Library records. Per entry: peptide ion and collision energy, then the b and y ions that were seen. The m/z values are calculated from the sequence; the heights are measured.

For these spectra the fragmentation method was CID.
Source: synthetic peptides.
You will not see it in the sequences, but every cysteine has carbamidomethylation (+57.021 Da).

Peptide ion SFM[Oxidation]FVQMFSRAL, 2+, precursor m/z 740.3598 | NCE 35
mz:359.240, relInt:4, annotation:y3
mz:382.143, relInt:3, annotation:b3
mz:446.272, relInt:10, annotation:y4
mz:529.212, relInt:4, annotation:b4
mz:593.341, relInt:12, annotation:y5
mz:623.310, relInt:7, annotation:y10²⁺
mz:628.280, relInt:8, annotation:b5
mz:639.294, relInt:100, annotation:b10²⁺
mz:674.812, relInt:73, annotation:b11²⁺
mz:696.844, relInt:21, annotation:y11²⁺
mz:724.381, relInt:12, annotation:y6
mz:756.339, relInt:3, annotation:b6
mz:852.440, relInt:18, annotation:y7
mz:887.379, relInt:8, annotation:b7
mz:951.508, relInt:4, annotation:y8
mz:1034.447, relInt:10, annotation:b8
mz:1098.576, relInt:4, annotation:y9
mz:1121.479, relInt:4, annotation:b9
mz:1277.581, relInt:10, annotation:b10
mz:1348.618, relInt:2, annotation:b11

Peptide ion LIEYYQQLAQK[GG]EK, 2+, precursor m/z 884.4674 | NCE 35
mz:276.155, relInt:4, annotation:y2
mz:356.218, relInt:11, annotation:b3
mz:518.293, relInt:45, annotation:y3
mz:519.281, relInt:19, annotation:b4
mz:543.799, relInt:3, annotation:y8²⁺
mz:646.352, relInt:48, annotation:y4
mz:682.345, relInt:16, annotation:b5
mz:706.862, relInt:39, annotation:y10²⁺
mz:717.389, relInt:100, annotation:y5
mz:746.893, relInt:3, annotation:b11²⁺
mz:771.383, relInt:33, annotation:y11²⁺
mz:810.403, relInt:14, annotation:b6
mz:811.415, relInt:9, annotation:b12²⁺
mz:827.925, relInt:50, annotation:y12²⁺
mz:830.473, relInt:57, annotation:y6
mz:938.462, relInt:20, annotation:b7
mz:958.532, relInt:46, annotation:y7
mz:1051.546, relInt:31, annotation:b8
mz:1086.590, relInt:50, annotation:y8
mz:1122.583, relInt:23, annotation:b9
mz:1249.654, relInt:42, annotation:y9
mz:1250.642, relInt:41, annotation:b10
mz:1412.717, relInt:18, annotation:y10
mz:1492.779, relInt:7, annotation:b11
mz:1541.759, relInt:10, annotation:y11
mz:1621.822, relInt:9, annotation:b12

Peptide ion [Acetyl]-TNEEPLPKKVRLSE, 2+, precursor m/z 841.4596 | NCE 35
mz:258.108, relInt:1, annotation:b2
mz:348.177, relInt:1, annotation:y3
mz:387.151, relInt:19, annotation:b3
mz:478.798, relInt:27, annotation:y8²⁺
mz:504.278, relInt:16, annotation:y4
mz:516.194, relInt:10, annotation:b4
mz:540.290, relInt:2, annotation:b9²⁺
mz:583.866, relInt:57, annotation:y10²⁺
mz:603.346, relInt:21, annotation:y5
mz:613.246, relInt:3, annotation:b5
mz:648.388, relInt:10, annotation:y11²⁺
mz:667.875, relInt:14, annotation:b11²⁺
mz:712.909, relInt:6, annotation:y12²⁺
mz:724.417, relInt:9, annotation:b12²⁺
mz:726.330, relInt:1, annotation:b6
mz:731.441, relInt:34, annotation:y6
mz:767.933, relInt:15, annotation:b13²⁺
mz:769.930, relInt:11, annotation:y13²⁺
mz:823.383, relInt:23, annotation:b7
mz:859.536, relInt:5, annotation:y7
mz:956.589, relInt:100, annotation:y8
mz:1069.673, relInt:7, annotation:y9
mz:1079.573, relInt:6, annotation:b9
mz:1166.726, relInt:89, annotation:y10
mz:1178.642, relInt:8, annotation:b10
mz:1295.768, relInt:11, annotation:y11
mz:1424.811, relInt:2, annotation:y12

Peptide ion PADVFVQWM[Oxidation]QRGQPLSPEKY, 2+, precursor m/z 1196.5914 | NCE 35
mz:530.261, relInt:7, annotation:b5
mz:536.271, relInt:48, annotation:y4
mz:623.304, relInt:38, annotation:y5
mz:629.329, relInt:10, annotation:b6
mz:757.388, relInt:10, annotation:b7
mz:780.375, relInt:3, annotation:b13²⁺
mz:833.440, relInt:100, annotation:y7
mz:885.443, relInt:3, annotation:b15²⁺
mz:928.959, relInt:7, annotation:b16²⁺
mz:931.965, relInt:7, annotation:y15²⁺
mz:943.467, relInt:14, annotation:b8
mz:1005.499, relInt:14, annotation:y16²⁺
mz:1018.520, relInt:17, annotation:y9
mz:1055.033, relInt:97, annotation:y17²⁺
mz:1106.054, relInt:24, annotation:b19²⁺
mz:1112.546, relInt:21, annotation:y18²⁺
mz:1148.065, relInt:10, annotation:y19²⁺
mz:1174.621, relInt:17, annotation:y10
mz:1302.680, relInt:10, annotation:y11
mz:1374.662, relInt:14, annotation:b11
mz:1431.684, relInt:7, annotation:b12
mz:1449.715, relInt:10, annotation:y12
mz:1559.742, relInt:90, annotation:b13
mz:1635.795, relInt:14, annotation:y13
mz:1763.853, relInt:14, annotation:y14
mz:1769.879, relInt:38, annotation:b15
mz:1856.911, relInt:38, annotation:b16
mz:1862.922, relInt:3, annotation:y15

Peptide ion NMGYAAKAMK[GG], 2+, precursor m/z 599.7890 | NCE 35
mz:246.091, relInt:10, annotation:b2
mz:261.156, relInt:18, annotation:y1
mz:303.112, relInt:13, annotation:b3
mz:331.686, relInt:2, annotation:y5²⁺
mz:367.205, relInt:6, annotation:y6²⁺
mz:368.676, relInt:3, annotation:b7²⁺
mz:392.196, relInt:6, annotation:y2
mz:448.737, relInt:2, annotation:y7²⁺
mz:463.233, relInt:7, annotation:y3
mz:466.175, relInt:17, annotation:b4
mz:469.715, relInt:42, annotation:b9²⁺
mz:477.247, relInt:11, annotation:y8²⁺
mz:537.213, relInt:11, annotation:b5
mz:542.768, relInt:34, annotation:y9²⁺
mz:591.328, relInt:100, annotation:y4
mz:608.250, relInt:1, annotation:b6
mz:662.365, relInt:13, annotation:y5
mz:733.403, relInt:29, annotation:y6
mz:736.345, relInt:5, annotation:b7
mz:807.382, relInt:4, annotation:b8
mz:896.466, relInt:9, annotation:y7
mz:938.422, relInt:24, annotation:b9
mz:953.487, relInt:34, annotation:y8

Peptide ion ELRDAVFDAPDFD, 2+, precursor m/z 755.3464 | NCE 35
mz:281.113, relInt:7, annotation:y2
mz:396.140, relInt:1, annotation:y3
mz:399.235, relInt:3, annotation:b3
mz:416.222, relInt:2, annotation:b7²⁺
mz:473.735, relInt:2, annotation:b8²⁺
mz:493.193, relInt:89, annotation:y4
mz:509.254, relInt:3, annotation:b9²⁺
mz:514.262, relInt:3, annotation:b4
mz:557.780, relInt:6, annotation:b10²⁺
mz:564.230, relInt:28, annotation:y5
mz:585.299, relInt:7, annotation:b5
mz:615.293, relInt:14, annotation:b11²⁺
mz:634.283, relInt:3, annotation:y11²⁺
mz:679.257, relInt:32, annotation:y6
mz:684.367, relInt:40, annotation:b6
mz:688.828, relInt:82, annotation:b12²⁺
mz:690.825, relInt:9, annotation:y12²⁺
mz:826.325, relInt:34, annotation:y7
mz:831.436, relInt:25, annotation:b7
mz:925.394, relInt:5, annotation:y8
mz:946.463, relInt:30, annotation:b8
mz:996.431, relInt:2, annotation:y9
mz:1017.500, relInt:100, annotation:b9
mz:1111.458, relInt:2, annotation:y10
mz:1229.580, relInt:10, annotation:b11
mz:1267.559, relInt:2, annotation:y11